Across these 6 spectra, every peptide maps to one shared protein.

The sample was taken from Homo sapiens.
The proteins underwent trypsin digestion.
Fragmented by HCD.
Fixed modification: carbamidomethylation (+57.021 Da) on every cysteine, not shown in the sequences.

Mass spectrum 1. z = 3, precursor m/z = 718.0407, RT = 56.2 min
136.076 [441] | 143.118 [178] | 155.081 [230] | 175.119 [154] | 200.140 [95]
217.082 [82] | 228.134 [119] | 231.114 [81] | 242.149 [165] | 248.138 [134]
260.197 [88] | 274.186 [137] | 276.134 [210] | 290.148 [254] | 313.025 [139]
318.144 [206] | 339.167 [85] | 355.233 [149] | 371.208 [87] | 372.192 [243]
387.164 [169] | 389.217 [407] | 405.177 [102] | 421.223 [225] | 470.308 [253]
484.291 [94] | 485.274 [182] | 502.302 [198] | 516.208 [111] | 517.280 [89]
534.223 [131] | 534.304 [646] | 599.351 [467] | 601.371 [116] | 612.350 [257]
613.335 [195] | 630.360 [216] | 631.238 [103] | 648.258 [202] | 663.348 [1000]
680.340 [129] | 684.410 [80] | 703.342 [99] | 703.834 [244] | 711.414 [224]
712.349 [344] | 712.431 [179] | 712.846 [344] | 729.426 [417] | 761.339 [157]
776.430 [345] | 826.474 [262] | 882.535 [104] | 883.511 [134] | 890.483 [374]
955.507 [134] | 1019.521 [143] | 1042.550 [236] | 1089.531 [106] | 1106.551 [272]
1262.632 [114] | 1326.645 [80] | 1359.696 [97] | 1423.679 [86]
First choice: QFLLQVPGYSENLELM[Oxidation]VR (prob. 99%)
Ions assigned:
136.076	Imm-Y
155.081	internal PG
175.119	y(1)
200.140	internal QV-CO
217.082	internal SE
228.134	internal QV
242.149	internal LQ
248.138	a(2)
274.186	y(2)
276.134	b(2)
318.144	internal PGY
355.233	internal LLQ
371.208	b(3)-H2O
372.192	b(3)-NH3
389.217	b(3)
405.177	internal PGYS
421.223	y(3)
470.308	y(4)-CH4SO
484.291	b(4)-H2O
485.274	b(4)-NH3
502.302	b(4)
517.280	y(4)-NH3
534.223	internal PGYSE
534.304	y(4)
599.351	y(5)-CH4SO
612.350	b(5)-H2O
613.335	b(5)-NH3
630.360	b(5)
648.258	internal PGYSEN
663.348	y(5)
703.342	y(12)-H2O++
703.834	y(12)-NH3++
711.414	b(6)-H2O
712.349	y(12)++
712.431	y(6)-CH4SO
712.846	y(12)++ M+1
729.426	b(6)
776.430	y(6)
826.474	b(7)
883.511	b(8)
890.483	y(7)
1019.521	y(8)
1042.550	y(9)-CH4SO
1089.531	y(9)-NH3
1106.551	y(9)
1262.632	b(11)
1326.645	y(11)
1359.696	y(12)-CH4SO
1423.679	y(12)

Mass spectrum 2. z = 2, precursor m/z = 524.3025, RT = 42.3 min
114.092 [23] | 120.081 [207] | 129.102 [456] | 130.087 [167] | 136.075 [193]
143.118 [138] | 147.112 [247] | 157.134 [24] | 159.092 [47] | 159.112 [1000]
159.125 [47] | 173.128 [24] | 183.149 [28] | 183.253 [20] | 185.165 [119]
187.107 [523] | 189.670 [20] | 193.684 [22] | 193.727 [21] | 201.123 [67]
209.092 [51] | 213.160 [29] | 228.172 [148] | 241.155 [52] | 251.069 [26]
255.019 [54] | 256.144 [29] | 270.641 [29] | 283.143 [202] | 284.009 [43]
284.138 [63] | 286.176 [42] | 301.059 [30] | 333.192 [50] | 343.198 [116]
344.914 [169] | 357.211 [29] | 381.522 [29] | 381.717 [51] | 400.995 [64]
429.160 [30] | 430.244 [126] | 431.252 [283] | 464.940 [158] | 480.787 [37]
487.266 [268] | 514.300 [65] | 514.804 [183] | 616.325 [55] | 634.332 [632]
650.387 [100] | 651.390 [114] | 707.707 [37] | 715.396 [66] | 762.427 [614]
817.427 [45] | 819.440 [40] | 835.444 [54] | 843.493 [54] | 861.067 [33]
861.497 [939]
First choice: SVVKFGPWK (prob. 99%)
Ions assigned:
120.081	Imm-F
129.102	y(1)-H2O
130.087	y(1)-NH3
147.112	y(1)
159.092	Imm-W
159.112	a(2)
187.107	b(2)
228.172	internal VK
256.144	internal PW-CO
284.138	internal PW
286.176	b(3)
333.192	y(2)
381.717	y(6)++
430.244	y(3)
431.252	y(7)++
480.787	y(8)++
487.266	y(4)
634.332	y(5)
762.427	y(6)
861.497	y(7)

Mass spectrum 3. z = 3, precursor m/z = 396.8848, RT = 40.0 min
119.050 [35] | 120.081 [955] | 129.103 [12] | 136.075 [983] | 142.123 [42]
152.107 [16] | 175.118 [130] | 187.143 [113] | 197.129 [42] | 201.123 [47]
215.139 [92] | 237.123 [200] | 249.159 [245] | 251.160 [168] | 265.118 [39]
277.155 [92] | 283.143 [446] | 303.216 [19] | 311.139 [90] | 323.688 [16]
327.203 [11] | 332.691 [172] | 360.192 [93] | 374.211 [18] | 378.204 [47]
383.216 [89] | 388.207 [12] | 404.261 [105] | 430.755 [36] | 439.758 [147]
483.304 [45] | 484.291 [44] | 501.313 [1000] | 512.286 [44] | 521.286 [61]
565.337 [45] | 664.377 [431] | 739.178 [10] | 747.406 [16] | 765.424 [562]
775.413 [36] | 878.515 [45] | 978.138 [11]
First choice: FYLTYPTKR (prob. 99%)
Ions assigned:
120.081	Imm-F
136.075	Imm-Y
175.118	y(1)
187.143	internal LT-CO
197.129	internal LT-H2O
215.139	internal LT
237.123	internal TY-CO
249.159	internal YL-CO
251.160	y(4)++
265.118	internal TY
277.155	internal YL
283.143	a(2)
303.216	y(2)
311.139	b(2)
323.688	y(5)-H2O++
327.203	internal PTK
332.691	y(5)++
360.192	internal YLT-H2O
374.211	y(6)-H2O++
378.204	internal YLT
383.216	y(6)++
404.261	y(3)
430.755	y(7)-H2O++
439.758	y(7)++
483.304	y(4)-H2O
484.291	y(4)-NH3
501.313	y(4)
512.286	y(8)-H2O++
521.286	y(8)++
664.377	y(5)
765.424	y(6)
878.515	y(7)

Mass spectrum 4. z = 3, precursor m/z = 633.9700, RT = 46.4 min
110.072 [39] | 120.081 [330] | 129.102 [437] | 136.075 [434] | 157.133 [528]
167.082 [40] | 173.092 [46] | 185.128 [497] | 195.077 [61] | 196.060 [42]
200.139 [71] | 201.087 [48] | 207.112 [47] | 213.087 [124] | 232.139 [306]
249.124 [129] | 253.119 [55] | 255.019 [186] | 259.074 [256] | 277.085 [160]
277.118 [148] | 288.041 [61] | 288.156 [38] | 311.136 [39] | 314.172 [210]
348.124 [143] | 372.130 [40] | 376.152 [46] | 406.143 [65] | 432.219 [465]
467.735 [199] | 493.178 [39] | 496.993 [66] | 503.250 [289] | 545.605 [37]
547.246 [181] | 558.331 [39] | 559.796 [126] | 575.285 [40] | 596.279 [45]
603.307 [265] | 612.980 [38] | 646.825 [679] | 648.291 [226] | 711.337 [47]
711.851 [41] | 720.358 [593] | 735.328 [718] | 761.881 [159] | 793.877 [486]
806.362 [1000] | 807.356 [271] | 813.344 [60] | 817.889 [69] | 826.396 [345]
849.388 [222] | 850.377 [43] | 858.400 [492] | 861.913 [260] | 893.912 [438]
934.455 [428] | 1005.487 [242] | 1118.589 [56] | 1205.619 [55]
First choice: LAEM[Oxidation]FSSLAKASTDAEGR (prob. 90%)
Ions assigned:
120.081	Imm-F
157.133	a(2)
173.092	internal AE-CO
185.128	b(2)
200.139	internal AK
201.087	internal AE
232.139	y(2)
259.074	internal EM[Oxidation]-H2O
277.085	internal EM[Oxidation]
288.156	internal SSL
314.172	b(3)
348.124	internal AEM[Oxidation]
432.219	y(4)
467.735	y(9)++
503.250	y(10)++
547.246	y(5)
559.796	y(11)++
596.279	y(17)+++
603.307	y(12)++
646.825	y(13)++
648.291	y(6)
711.851	y(14)-NH3++
720.358	y(14)++
735.328	y(7)
761.881	y(15)-CH4SO++
793.877	y(15)++
806.362	y(8)
826.396	y(16)-CH4SO++
849.388	y(16)-H2O++
858.400	y(16)++
861.913	y(17)-CH4SO++
893.912	y(17)++
934.455	y(9)
1005.487	y(10)
1118.589	y(11)
1205.619	y(12)

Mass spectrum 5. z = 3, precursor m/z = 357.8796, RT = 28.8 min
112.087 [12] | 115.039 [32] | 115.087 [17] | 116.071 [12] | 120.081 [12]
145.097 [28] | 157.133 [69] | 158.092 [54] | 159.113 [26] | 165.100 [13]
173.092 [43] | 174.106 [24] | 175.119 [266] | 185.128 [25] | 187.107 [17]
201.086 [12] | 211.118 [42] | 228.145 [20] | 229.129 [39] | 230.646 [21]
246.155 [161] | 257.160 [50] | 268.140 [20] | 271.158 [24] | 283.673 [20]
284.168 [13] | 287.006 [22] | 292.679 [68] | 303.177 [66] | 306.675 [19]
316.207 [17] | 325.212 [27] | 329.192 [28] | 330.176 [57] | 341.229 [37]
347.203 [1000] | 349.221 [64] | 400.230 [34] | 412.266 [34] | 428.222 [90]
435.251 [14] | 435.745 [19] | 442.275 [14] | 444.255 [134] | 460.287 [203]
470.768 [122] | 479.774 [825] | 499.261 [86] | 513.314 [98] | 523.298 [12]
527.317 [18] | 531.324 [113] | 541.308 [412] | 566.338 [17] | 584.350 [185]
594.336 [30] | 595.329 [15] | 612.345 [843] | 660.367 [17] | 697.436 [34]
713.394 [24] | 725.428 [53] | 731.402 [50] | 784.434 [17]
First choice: LARAEAITAR (prob. 99%)
Ions assigned:
112.087	Imm-R-NH3
145.097	internal TA-CO
157.133	a(2)
158.092	y(1)-NH3
165.100	y(3)-H2O++
173.092	internal TA
174.106	y(3)++
175.119	y(1)
185.128	b(2)
201.086	internal AE
228.145	y(2)-H2O
229.129	y(2)-NH3
230.646	y(4)++
246.155	y(2)
257.160	y(5)-H2O++
271.158	b(5)++
306.675	b(6)++
329.192	y(3)-H2O
330.176	y(3)-NH3
341.229	b(3)
347.203	y(3)
412.266	b(4)
428.222	internal ARAE
435.251	y(8)-H2O++
435.745	y(8)-NH3++
442.275	y(4)-H2O
444.255	y(8)++
460.287	y(4)
470.768	y(9)-H2O++
479.774	y(9)++
513.314	y(5)-H2O
523.298	b(5)-H2O
531.324	y(5)
541.308	b(5)
584.350	a(6)
594.336	b(6)-H2O
612.345	b(6)
660.367	y(6)
697.436	a(7)
713.394	y(7)-H2O
725.428	b(7)
731.402	y(7)

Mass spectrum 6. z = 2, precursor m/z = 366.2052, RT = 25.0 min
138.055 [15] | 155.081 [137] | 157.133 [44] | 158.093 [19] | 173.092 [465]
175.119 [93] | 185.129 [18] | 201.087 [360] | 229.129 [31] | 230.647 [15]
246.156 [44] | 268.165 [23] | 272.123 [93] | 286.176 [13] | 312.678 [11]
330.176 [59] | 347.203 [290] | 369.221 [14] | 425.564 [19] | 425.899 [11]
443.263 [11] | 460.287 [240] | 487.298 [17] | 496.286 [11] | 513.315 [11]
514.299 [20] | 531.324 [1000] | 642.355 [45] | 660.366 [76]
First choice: AEAITAR (prob. 99%)
Ions assigned:
157.133	internal AI-CO
158.093	y(1)-NH3
173.092	a(2)
175.119	y(1)
185.129	internal AI
201.087	b(2)
229.129	y(2)-NH3
230.647	y(4)++
246.156	y(2)
268.165	internal AIT-H2O
272.123	b(3)
286.176	internal AIT
330.176	y(3)-NH3
347.203	y(3)
443.263	y(4)-NH3
460.287	y(4)
513.315	y(5)-H2O
514.299	y(5)-NH3
531.324	y(5)
642.355	y(6)-H2O
660.366	y(6)

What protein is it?
BTB/POZ domain-containing protein KCTD14 (KCTD14, Q9BQ13).

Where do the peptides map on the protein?
LAEMFSSLAKASTDAEGR (59-76), QFLLQVPGYSENLELMVR (137-154), LARAEAITAR (155-164), AEAITAR (158-164), SVVKFGPWK (197-205), FYLTYPTKR (232-240).

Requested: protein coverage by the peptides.
64/255 residues (25%).